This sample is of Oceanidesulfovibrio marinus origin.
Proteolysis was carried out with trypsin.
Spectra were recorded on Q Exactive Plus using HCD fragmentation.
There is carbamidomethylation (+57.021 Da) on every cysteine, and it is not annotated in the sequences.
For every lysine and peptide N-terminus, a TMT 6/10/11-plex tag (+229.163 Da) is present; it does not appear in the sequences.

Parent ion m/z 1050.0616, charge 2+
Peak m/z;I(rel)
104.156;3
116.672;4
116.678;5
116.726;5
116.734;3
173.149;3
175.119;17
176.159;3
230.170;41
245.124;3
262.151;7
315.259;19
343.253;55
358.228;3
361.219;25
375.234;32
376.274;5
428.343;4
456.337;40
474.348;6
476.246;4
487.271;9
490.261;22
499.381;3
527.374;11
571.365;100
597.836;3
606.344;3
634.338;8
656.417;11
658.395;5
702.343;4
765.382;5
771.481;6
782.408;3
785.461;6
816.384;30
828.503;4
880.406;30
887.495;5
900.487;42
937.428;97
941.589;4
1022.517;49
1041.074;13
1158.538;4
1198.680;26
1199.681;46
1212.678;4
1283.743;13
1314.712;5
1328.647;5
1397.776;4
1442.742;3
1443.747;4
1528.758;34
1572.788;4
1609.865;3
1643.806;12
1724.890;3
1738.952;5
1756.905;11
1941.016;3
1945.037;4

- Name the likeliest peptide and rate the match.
  LLN[Deamidated]SIGLGLGDNPDDLSR
Conf.: 99%

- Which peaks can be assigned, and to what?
  175.119 -> y(1); 262.151 -> y(2); 375.234 -> y(3); 490.261 -> y(4); 702.343 -> y(6); 816.384 -> y(7); 1158.538 -> y(11); 1328.647 -> y(13); 1528.758 -> y(15); 343.253 -> b(1); 456.337 -> b(2); 571.365 -> b(3); 658.395 -> b(4); 771.481 -> b(5); 828.503 -> b(6); 941.589 -> b(7); 1283.743 -> b(11); 1397.776 -> b(12); 1609.865 -> b(14); 1724.890 -> b(15); 245.124 -> y(2)-NH3; 315.259 -> a(1); 428.343 -> a(2); 230.170 -> cleaved tag

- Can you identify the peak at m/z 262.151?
  Ion y(2) is the peak at m/z 262.151: the last 2 residues (SR), charge 1+.

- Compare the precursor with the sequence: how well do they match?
  m/z calculated: 1050.0627. Resulting error: -1.1 ppm.

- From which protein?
  Uncharacterized protein (DQK91_16265, A0A6P1ZH86), residues 393 to 410; it is shared, with other genes numbering 1.

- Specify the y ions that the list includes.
  y1, y2, y3, y4, y6, y7, y11, y13 and y15.